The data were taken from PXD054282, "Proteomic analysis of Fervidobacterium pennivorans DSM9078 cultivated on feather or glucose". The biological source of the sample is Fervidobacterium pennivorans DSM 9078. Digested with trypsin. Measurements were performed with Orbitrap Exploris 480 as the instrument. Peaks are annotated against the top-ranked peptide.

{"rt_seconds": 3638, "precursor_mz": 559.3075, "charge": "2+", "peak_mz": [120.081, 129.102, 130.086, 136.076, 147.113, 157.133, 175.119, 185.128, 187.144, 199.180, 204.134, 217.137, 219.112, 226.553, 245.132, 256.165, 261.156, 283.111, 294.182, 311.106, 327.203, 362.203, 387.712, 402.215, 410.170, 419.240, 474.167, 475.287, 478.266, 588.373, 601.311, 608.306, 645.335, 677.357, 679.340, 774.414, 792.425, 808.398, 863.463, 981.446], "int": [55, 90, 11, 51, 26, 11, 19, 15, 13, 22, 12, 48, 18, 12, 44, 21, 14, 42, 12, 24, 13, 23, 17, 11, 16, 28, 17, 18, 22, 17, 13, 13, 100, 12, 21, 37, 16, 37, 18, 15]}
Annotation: 147.113 -> y1 +K; 294.182 -> y2 +F; 478.266 -> y4 +PS; 677.357 -> y7 +AGA; 774.414 -> y8 +P; 387.712 -> y8²⁺; 245.132 -> b2 +ML; 129.102 -> y1-H2O; 130.086 -> y1-NH3; 217.137 -> a2; 120.081 -> imm(F)
Top candidate: MLVPAGAPSFK (99%)
Mods: none
Theoretical neutral mass: 1116.6002 Da
Error: +0.3 ppm
Intensity explained: 36%
Protein: Enolase (eno, H9UEN1)
Residues: 167-177
Organism: Fervidobacterium pennivorans
Precursor neutral mass: 1116.600 Da
Residues whose order the peaks leave open: M1-L2, A5-A7, P8-S9